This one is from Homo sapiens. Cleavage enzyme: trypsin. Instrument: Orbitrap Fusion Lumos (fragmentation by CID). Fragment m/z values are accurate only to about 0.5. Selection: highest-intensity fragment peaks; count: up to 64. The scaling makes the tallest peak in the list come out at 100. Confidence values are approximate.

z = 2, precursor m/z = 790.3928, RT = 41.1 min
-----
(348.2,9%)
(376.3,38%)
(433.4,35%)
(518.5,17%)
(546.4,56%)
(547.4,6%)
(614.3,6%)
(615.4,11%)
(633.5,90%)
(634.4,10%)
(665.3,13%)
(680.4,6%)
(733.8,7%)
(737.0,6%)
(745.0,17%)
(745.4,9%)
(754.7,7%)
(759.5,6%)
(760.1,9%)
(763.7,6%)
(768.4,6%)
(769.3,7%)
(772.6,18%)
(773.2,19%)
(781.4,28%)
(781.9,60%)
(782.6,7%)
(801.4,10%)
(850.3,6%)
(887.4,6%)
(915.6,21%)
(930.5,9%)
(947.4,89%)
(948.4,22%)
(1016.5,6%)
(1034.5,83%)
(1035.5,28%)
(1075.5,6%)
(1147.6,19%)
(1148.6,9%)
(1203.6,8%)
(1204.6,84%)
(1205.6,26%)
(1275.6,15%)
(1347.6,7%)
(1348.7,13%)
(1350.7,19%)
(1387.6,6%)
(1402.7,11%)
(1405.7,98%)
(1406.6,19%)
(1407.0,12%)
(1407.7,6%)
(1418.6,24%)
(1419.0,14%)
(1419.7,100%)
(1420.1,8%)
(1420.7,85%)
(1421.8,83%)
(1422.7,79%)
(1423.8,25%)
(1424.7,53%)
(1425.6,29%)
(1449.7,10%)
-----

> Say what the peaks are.
b11 1405.7; b4 633.5; y8 947.4; y11 1204.6; y9 1034.5; b3 546.4; b1 376.3; b2 433.4; p-H2O^2 781.4; y9 M+1 1035.5; y11 M+1 1205.6; y8 M+1 948.4; b7 915.6; y10 1147.6; b11 M+1 1406.6; a3 518.5; y5 665.3; b4-H2O 615.4; b6 801.4; b4 M+1 634.4; y8-NH3 930.5; y10 M+1 1148.6; b9 1203.6; b3 M+1 547.4; y9-H2O 1016.5; b11-H2O 1387.6; b8 1075.5; y7 850.3

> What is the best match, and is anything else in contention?
[TMTpro]-AGLSPANC[Carbamidomethyl]QSDR
Match confidence: confident, 99%
Competing matches: -

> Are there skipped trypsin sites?
Zero missed sites.

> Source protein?
Ribosome biogenesis protein BMS1 homolog (BMS1, Q14692), residues 549 to 560.

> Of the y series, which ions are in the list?
y5, y7, y8, y9, y10 and y11.

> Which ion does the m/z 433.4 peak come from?
The signal at m/z 433.4 corresponds to b2, namely the first 2 residues (AG), charge 1+.